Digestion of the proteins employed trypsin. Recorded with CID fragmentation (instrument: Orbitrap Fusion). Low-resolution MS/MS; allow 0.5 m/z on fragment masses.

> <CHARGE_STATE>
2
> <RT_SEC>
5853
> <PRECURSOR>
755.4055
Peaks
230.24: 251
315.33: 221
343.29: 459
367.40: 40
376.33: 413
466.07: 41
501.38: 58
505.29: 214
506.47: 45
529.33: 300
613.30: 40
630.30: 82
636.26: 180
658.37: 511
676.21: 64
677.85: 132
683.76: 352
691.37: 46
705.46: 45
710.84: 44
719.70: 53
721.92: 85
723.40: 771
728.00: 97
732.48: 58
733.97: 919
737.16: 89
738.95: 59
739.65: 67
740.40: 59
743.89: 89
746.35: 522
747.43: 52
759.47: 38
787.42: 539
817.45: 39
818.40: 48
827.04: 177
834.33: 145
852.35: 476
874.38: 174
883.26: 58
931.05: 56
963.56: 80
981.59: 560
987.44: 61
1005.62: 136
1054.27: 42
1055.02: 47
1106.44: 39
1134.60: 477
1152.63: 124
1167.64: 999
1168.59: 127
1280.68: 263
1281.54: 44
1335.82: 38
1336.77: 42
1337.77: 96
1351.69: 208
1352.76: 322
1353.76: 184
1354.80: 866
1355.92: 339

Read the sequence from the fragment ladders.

Precursor: m/z 755.4055; charge: 2+; neutral mass: 1508.796 Da.

y-ion series, C-terminus onward, starting at 19.018 (water plus a proton):
y1 376.33: +357.31 = K(+229.16)
y2 505.29: +128.96 = E
y3 636.26: +130.97 = M
y4 723.40: +87.14 = S
y5 852.35: +128.95 = E
y6 981.59: +129.24 = E
y7 1167.64: +186.05 = W
Delta mass, final y ion to intact peptide (MH+): 342.16 = L/I with the terminal +229.16

The b series is read from the N-terminus and starts from a proton (1.007):
b1 343.29: +342.28 = L/I with the terminal +229.16
b2 529.33: +186.04 = W
b3 658.37: +129.04 = E
b4 787.42: +129.05 = E
b5 874.38: +86.96 = S
b6 1005.62: +131.24 = M
b7 1134.60: +128.98 = E
Going from the last b ion to the whole peptide (MH+ minus water): 357.19 = K(+229.16)

Peptide matched to the spectrum: [+229.1629]-LWEESMEK[+229.1629], computed mass 1508.795 Da. The ladders do not distinguish L from I.

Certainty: 99%
Fragment assignments: 315.33 a1, 343.29 b1, 376.33 y1, 501.38 a2, 505.29 y2, 506.47 y2 isotope, 529.33 b2, 630.30 a3, 636.26 y3, 658.37 b3, 705.46 y4-H2O, 723.40 y4, 746.35 p-H2O^2, 759.47 a4, 787.42 b4, 834.33 y5-H2O, 852.35 y5, 874.38 b5, 963.56 y6-H2O, 981.59 y6, 987.44 b6-H2O, 1005.62 b6, 1106.44 a7, 1134.60 b7, 1167.64 y7, 1168.59 y7 isotope